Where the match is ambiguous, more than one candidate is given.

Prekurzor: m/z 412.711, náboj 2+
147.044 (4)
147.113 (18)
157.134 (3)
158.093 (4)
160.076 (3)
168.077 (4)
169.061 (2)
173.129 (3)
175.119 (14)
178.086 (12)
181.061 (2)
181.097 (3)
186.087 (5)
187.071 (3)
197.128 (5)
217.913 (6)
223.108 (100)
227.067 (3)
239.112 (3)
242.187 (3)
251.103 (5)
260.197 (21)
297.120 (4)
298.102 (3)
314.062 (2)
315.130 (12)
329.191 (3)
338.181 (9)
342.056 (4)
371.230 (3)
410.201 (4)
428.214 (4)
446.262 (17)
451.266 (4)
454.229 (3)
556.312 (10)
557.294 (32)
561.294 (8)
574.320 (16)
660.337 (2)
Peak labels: {"y(1)": 147.113, "int QG-CO": 158.093, "int GE-H2O": 169.061, "int QG": 186.087, "int GE": 187.071, "a(2)": 223.108, "y(2)-H2O": 242.187, "b(2)": 251.103, "y(2)": 260.197, "int QGE-H2O": 297.120, "int QGE": 315.130, "y(3)-H2O": 371.230, "int QGEL": 428.214, "y(4)": 446.262, "y(5)-H2O": 556.312, "y(5)-NH3": 557.294, "y(5)": 574.320}
Call: SYQGELK - 0.95
Modified residues: none | Molecular formula: C36H57N9O13 | Share of listed intensity explained: 71% | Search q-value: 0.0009 | Order taken from the database: S1-Y2, G4-E5

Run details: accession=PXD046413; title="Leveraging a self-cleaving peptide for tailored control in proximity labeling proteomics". This one is from Homo sapiens. Recorded for this sample: material: cells; extract: streptavidin pull-down of biotinylated proteins. Digestion enzyme: trypsin. Source instrument: Q Exactive HF. Processing: isotope clusters collapsed and converted to charge 1; other peaks left as measured.